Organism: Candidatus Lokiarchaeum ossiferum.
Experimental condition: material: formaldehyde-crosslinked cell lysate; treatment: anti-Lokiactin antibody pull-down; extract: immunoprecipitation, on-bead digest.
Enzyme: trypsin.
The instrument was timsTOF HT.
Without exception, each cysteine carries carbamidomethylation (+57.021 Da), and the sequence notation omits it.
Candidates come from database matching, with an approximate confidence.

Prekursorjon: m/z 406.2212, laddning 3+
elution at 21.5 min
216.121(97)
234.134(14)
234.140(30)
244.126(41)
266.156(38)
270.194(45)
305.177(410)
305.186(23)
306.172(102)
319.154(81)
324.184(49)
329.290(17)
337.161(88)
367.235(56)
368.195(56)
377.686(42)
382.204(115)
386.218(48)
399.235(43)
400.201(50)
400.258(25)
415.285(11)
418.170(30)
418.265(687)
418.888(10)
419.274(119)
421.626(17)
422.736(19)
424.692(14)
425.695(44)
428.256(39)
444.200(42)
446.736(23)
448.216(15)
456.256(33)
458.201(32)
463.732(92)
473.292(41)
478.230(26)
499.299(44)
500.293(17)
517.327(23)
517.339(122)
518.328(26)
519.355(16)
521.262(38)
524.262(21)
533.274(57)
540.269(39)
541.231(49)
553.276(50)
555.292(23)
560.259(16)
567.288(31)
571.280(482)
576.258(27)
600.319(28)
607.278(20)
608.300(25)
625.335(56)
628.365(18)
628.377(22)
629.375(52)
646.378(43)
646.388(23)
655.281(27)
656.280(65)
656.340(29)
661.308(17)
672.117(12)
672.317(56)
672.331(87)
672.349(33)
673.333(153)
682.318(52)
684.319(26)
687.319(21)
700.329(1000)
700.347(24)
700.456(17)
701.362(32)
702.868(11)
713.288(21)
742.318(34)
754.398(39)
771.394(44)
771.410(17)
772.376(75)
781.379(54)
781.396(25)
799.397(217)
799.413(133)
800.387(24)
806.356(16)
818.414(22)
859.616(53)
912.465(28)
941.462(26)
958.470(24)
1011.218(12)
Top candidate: LREGDEVIASK
Match confidence: almost certain, 99%
Close rivals: n/a
Molecular formula: C51H89N15O19 | Monoisotopic mass: 1215.6459 Da | Bonds covered: 7 of 10 | Source protein: DNA topoisomerase (ATP-hydrolyzing) (NEF87_004585, A0ABY6HXQ4) | Taxon: Candidatus Lokiarchaeum | Order not fixed by the main ion series: L1-R2, A9-K11
Labelled peaks: 270.194 = b2 | 305.186 = y3 | 382.204 = b3-NH3 | 399.235 = b3 | 400.201 = b7++ | 400.258 = y4-H2O | 418.265 = y4 | 456.256 = b4 | 458.201 = REGD internal | 517.339 = y5 | 553.276 = b5-H2O | 571.280 = b5 | 628.365 = y6-H2O | 646.378 = y6 | 672.331 = a6 | 682.318 = b6-H2O | 700.329 = b6 | 781.379 = b7-H2O | 799.397 = b7 | 818.414 = y8 | 912.465 = b8